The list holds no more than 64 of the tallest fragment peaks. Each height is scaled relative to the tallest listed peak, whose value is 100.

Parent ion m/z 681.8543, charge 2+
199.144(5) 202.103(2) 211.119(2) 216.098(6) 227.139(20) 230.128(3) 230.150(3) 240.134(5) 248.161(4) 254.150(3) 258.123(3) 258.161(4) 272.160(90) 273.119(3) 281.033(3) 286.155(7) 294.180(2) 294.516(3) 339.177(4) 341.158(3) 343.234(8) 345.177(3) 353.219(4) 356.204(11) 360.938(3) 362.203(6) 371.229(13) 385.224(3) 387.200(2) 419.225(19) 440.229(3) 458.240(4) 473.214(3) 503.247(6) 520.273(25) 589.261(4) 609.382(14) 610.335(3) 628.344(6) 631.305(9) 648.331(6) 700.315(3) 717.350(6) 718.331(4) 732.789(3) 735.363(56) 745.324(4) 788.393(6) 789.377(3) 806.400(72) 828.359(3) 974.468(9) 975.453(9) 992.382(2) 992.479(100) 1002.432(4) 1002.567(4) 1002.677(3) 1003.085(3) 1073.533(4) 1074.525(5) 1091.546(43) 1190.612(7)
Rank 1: TAVVWASQTGNTK - 99%
Mods: none
Molecular formula: C59H95N17O20
Error: +0.1 ppm
Matched intensity: 83%
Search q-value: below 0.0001
Organism: Chlorobaculum tepidum
Measured neutral mass: 1361.694 Da
Explained peaks:
- 199.144: internal-VV
- 216.098: internal-SQ
- 230.128: internal-WA-CO
- 230.150: y2-H2O
- 248.161: y2
- 254.150: b3-H2O
- 258.123: internal-WA
- 258.161: internal-VW-CO
- 272.160: b3
- 273.119: internal-TGN
- 286.155: internal-VW
- 343.234: a4
- 345.177: y3-NH3
- 353.219: b4-H2O
- 362.203: y3
- 371.229: b4
- 385.224: internal-VVW
- 419.225: y4
- 473.214: internal-WASQ
- 503.247: y5-NH3
- 520.273: y5
- 610.335: b6-H2O
- 628.344: b6
- 631.305: y6-NH3
- 648.331: y6
- 717.350: y7-H2O
- 718.331: y7-NH3
- 735.363: y7
- 788.393: y8-H2O
- 789.377: y8-NH3
- 806.400: y8
- 974.468: y9-H2O
- 975.453: y9-NH3
- 992.479: y9
- 1073.533: y10-H2O
- 1074.525: y10-NH3
- 1091.546: y10
- 1190.612: y11

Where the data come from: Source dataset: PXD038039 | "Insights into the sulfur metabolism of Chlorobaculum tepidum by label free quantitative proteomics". Biological source: Chlorobaculum tepidum TLS. Conditions of this sample: material: whole cell lysate; time: 40 hours post incubation. The protein sample was treated with trypsin for digestion. Fragmentation method: HCD.